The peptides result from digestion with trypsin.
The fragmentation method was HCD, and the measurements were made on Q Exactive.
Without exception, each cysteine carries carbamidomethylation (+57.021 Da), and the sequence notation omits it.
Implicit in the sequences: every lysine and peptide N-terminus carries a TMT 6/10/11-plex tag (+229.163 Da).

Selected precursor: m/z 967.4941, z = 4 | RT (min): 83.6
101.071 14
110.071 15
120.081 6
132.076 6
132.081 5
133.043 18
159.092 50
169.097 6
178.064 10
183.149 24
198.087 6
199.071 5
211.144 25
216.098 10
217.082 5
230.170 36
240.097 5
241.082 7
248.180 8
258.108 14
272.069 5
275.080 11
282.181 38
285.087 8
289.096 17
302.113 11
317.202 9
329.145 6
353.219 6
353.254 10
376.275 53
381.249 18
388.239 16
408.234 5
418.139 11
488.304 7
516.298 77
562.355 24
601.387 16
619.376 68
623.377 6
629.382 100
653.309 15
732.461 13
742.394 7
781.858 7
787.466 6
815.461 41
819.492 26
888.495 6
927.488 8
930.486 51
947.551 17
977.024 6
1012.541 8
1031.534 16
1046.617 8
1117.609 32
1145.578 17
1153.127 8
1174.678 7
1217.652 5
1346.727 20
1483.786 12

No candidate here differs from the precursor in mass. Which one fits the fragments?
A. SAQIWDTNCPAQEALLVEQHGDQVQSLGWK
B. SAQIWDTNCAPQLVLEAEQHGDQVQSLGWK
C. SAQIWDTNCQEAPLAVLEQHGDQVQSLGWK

C, which is SAQIWDTNCQEAPLAVLEQHGDQVQSLGWK.

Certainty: almost certain
Fragment ions: 101.071 [Imm-Q] | 110.071 [Imm-H] | 133.043 [Imm-C(cam)] | 159.092 [Imm-W] | 169.097 [AP internal] | 183.149 [PL-CO internal] | 198.087 [TN-H2O internal] | 199.071 [DT-H2O internal] | 211.144 [PL internal] | 216.098 [TN internal] | 217.082 [DT internal] | 230.170 [tag ion] | 240.097 [QE-H2O internal] | 258.108 [QE internal] | 275.080 [NC internal] | 282.181 [APL internal] | 289.096 [CQ internal] | 302.113 [WD internal] | 317.202 [b1] | 329.145 [QEA internal] | 353.219 [APLA internal] | 376.275 [y1] | 381.249 [PLAV internal] | 388.239 [b2] | 418.139 [CQE internal] | 488.304 [a3] | 516.298 [b3] | 562.355 [y2] | 601.387 [a4] | 619.376 [y3] | 623.377 [PLAVLE internal] | 629.382 [b4] | 732.461 [y4] | 742.394 [y11^2] | 787.466 [a5] | 815.461 [b5] | 819.492 [y5] | 927.488 [y14^2] | 930.486 [b6] | 947.551 [y6] | 977.024 [y15^2] | 1012.541 [y16^2] | 1031.534 [b7] | 1046.617 [y7] | 1117.609 [y18^2] | 1145.578 [b8] | 1153.127 [y19^2] | 1174.678 [y8] | 1217.652 [y20^2] | 1346.727 [y10] | 1483.786 [y11]